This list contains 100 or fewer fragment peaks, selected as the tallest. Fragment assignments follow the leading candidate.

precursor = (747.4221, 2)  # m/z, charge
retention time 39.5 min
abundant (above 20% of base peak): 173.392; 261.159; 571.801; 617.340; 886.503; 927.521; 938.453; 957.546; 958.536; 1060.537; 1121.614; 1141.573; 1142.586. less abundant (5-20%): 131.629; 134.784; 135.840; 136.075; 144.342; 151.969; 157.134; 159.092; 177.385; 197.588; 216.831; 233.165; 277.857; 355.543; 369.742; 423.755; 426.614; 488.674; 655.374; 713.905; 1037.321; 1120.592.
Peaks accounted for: 886.503 y10 | 957.546 y11 +A | 617.340 y13²⁺ +LY | 261.159 b2 +FL | 1120.592 b11 | 233.165 a2 | 136.075 Imm-Y
Peptide matches:
1. FLLYAGAIAEAGAVK | fairly confident
Molecular formula: C71H112N16O19
Explained intensity: 23%
Bonds covered: 4 of 14
Protein: Peptide chain release factor 3 (prfC, A0A0D8FVX0)
Location: 38-52
Organism: Ferrimicrobium acidiphilum
Neutral mass: 1492.830 Da
Stretches of unproven order: F1-L2, L3-Y4, G6-A11, G12-K15

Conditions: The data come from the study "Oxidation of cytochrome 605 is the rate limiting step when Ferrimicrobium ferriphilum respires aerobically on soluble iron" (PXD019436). The analysed material came from Ferrimicrobium acidiphilum DSM 19497. The sample: run type: fraction series; strain: DSM 19497; material: cells; fraction: basic reverse phase fraction 05. Proteins were subjected to digestion with trypsin. The instrument in this experiment was Orbitrap Fusion; ions were fragmented by HCD.